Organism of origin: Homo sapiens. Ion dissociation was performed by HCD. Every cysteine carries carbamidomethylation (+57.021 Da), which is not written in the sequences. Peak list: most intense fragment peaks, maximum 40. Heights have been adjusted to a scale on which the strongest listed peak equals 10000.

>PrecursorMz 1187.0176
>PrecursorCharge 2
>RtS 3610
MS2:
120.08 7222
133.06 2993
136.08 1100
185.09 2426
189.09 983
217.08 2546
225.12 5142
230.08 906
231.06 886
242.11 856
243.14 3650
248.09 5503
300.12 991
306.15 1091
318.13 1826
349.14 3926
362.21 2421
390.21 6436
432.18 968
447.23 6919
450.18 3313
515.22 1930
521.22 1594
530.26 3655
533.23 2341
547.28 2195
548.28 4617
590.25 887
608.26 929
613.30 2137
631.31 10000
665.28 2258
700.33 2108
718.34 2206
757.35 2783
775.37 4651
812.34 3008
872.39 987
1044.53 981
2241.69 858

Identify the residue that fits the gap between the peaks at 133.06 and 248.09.
The match is aspartate (D): gap 115.03, residue mass 115.03.

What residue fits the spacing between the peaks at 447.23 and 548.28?
A difference of 101.05 is observed; it matches threonine (T), residue mass 101.05.

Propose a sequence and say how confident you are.
[Acetyl]-SLFGTTSGFGTSGTSMFGSATTDN (confidence 99%)

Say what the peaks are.
120.08	imm. F
133.06	y1
189.09	int(TS)
217.08	int(TD)
225.12	b2-H2O
230.08	y2-H2O
231.06	y2-NH3
243.14	b2
248.09	y2
306.15	int(FGT)
318.13	int(TTD)
349.14	y3
362.21	a3
390.21	b3
432.18	y4-H2O
447.23	b4
450.18	y4
521.22	y5
530.26	b5-H2O
548.28	b5
590.25	y6-H2O
608.26	y6
631.31	b6-H2O
665.28	y7
718.34	b7-H2O
775.37	b8-H2O
812.34	y8

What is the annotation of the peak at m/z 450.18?
m/z 450.18 represents y4, namely the last 4 residues (TTDN), charge 1+.